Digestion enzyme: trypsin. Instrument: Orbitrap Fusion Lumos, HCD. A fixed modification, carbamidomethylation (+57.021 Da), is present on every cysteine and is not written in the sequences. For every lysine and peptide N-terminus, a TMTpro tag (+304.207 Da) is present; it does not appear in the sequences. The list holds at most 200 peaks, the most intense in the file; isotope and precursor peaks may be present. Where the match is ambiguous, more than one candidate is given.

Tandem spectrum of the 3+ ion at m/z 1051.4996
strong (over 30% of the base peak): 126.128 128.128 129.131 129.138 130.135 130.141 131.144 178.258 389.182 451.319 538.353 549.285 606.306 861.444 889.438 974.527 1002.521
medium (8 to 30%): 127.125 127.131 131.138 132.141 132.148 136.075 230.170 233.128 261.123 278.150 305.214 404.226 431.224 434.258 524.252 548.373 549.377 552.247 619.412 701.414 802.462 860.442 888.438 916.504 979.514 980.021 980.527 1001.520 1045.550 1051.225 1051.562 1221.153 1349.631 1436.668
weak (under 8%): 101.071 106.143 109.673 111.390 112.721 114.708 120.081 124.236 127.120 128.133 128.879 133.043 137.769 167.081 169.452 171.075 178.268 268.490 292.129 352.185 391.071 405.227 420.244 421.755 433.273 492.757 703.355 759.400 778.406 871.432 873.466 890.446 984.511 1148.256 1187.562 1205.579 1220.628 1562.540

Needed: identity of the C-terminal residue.
K, lysine.

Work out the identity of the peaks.
y1 +K	451.319
y2 +S	538.353
y3 +Y	701.414
y4 +T	802.462
y5 +N	916.504
y6 +E	1045.550
y7 +C	1205.579
y9 +GS	1349.631
y10 +S	1436.668
b1 +E	434.258
b2 +D	549.285
b3 +G	606.306
b4 +P	703.355
b5 +W	889.438
b6 +I	1002.521
y7-H2O	1187.562
b5-H2O	871.432
b6-H2O	984.511
a5	861.444
a6	974.527
int PY-CO	233.128
int PY	261.123
int YQ	292.129
int PYQ	389.182
int PYQY	552.247
imm Q	101.071
imm C(cam)	133.043
imm Y	136.075
whole tag	305.214
tag reporter	126.128
tag reporter	127.120
tag reporter	127.125
tag reporter	127.131
tag reporter	128.128
tag reporter	128.133
tag reporter	129.131
tag reporter	129.138
tag reporter	130.135
tag reporter	130.141
tag reporter	131.138
tag reporter	131.144
tag reporter	132.141
tag reporter	132.148
b5 iso1	890.446

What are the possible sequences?
EDGPWIPYQYYSGSCENTYSK (prob. 0.99)

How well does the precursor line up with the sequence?
With a calculated m/z of 1051.4983, the error comes to +1.3 ppm.

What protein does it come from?
Laminin subunit gamma-1 (Lamc1, P02468), residues 166 to 186.

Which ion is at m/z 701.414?
Peak at m/z 701.414, assigned y3: the last 3 residues (YSK), charge 1+.